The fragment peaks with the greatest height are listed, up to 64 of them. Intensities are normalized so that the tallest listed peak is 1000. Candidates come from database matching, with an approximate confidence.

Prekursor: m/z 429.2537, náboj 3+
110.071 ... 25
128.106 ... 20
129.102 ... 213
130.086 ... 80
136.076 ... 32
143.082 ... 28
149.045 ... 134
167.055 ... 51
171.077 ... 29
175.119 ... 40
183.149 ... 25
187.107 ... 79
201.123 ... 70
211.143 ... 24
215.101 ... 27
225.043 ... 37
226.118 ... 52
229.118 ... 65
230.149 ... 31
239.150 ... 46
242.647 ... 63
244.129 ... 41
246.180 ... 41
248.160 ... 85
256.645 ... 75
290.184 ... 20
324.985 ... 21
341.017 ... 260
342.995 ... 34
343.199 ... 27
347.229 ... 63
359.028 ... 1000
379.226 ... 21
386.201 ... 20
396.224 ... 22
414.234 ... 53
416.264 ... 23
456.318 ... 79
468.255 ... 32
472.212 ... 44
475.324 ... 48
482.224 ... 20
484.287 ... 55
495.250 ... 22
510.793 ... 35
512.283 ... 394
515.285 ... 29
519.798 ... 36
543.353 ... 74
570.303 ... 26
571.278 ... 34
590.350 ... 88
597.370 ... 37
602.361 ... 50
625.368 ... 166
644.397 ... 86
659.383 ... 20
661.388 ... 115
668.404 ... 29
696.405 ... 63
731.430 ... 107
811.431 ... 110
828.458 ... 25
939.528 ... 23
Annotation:
129.10 y1-H2O
130.09 y1-NH3
230.15 y2-H2O
248.16 y2
256.65 b4^2+
343.20 internal-DKV
347.23 y3
379.23 y7-NH3^2+
414.23 internal-ADKV
475.32 y4
484.29 a4
510.79 b9-H2O^2+
512.28 b4
519.80 b9^2+
590.35 y5
597.37 a5
625.37 b5
661.39 y6
696.41 b6
811.43 b7
939.53 b8
Candidate: (+26.02)-VRTELADKVTK
Est. probability: 55%
Precursor neutral mass: 1284.739 Da

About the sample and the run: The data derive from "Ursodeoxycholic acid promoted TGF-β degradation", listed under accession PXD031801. Organism(s): Mus musculus. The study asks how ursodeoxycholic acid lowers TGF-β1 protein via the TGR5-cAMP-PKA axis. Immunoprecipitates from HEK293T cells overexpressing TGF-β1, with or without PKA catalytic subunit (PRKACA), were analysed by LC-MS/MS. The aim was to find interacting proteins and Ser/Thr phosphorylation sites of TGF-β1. Peptides were generated by digestion with trypsin. The measurements used Orbitrap Fusion Lumos as the mass spectrometer and HCD for fragmentation.